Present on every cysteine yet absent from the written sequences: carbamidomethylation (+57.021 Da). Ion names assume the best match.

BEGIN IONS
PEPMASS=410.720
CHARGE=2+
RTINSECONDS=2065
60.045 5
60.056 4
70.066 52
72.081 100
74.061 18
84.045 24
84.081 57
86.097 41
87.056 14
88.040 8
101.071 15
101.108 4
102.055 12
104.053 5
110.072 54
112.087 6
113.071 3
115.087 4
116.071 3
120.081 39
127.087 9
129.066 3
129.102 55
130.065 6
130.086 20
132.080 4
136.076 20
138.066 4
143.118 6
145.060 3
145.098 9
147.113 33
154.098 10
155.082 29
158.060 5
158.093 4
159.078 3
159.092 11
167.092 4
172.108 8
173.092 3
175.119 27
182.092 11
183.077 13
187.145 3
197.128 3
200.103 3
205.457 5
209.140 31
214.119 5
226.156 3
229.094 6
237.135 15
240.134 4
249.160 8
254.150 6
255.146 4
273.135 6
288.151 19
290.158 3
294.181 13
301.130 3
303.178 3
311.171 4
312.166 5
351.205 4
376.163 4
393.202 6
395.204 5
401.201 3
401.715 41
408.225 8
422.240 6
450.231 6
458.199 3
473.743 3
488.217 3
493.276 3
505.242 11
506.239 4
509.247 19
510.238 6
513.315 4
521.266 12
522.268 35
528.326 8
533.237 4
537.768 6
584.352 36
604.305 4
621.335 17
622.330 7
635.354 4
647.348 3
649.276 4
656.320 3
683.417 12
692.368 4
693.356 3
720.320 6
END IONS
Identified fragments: 72.081 = imm. V | 84.081 = imm. K-17 | 129.102 = y1-18 | 401.715 = precursor-18^2 | 120.081 = imm. F | 522.268 = y4 | 147.113 = y1 | 84.045 = imm. Q-17 | 130.086 = y1-17 | 509.247 = b5-18 | 621.335 = y5 | 101.071 = a1 | 87.056 = imm. N | 294.181 = y2 | 183.077 = b2-17 | 505.242 = y4-17 | 182.092 = b2-18 | 408.225 = y3 | 172.108 = a2 | 395.204 = b4-18 | 376.163 = NNF internal | 101.108 = imm. K | 692.368 = y6 | 311.171 = y5^2 | 604.305 = y5-17 | 200.103 = b2 | 656.320 = b6-18
Shortlist:
- QAVNNFK - 0.99
PTMs: none | Monoisotopic mass: 819.4239 Da | Explained intensity: 46% | Bond coverage: 6 of 6 | Protein's organism: Homo sapiens | Neutral mass: 819.425 Da | Order not shown by the fragments: none

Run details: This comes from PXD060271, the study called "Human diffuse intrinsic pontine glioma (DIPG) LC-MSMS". The material is from Homo sapiens. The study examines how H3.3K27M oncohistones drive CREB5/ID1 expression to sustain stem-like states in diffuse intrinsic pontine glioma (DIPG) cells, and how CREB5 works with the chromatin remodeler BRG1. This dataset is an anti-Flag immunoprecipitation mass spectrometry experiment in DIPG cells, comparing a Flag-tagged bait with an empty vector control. Sample details: material: cells; extract: anti-Flag immunoprecipitation. The protease here was trypsin. Instrument: Q Exactive HF (fragmentation by HCD).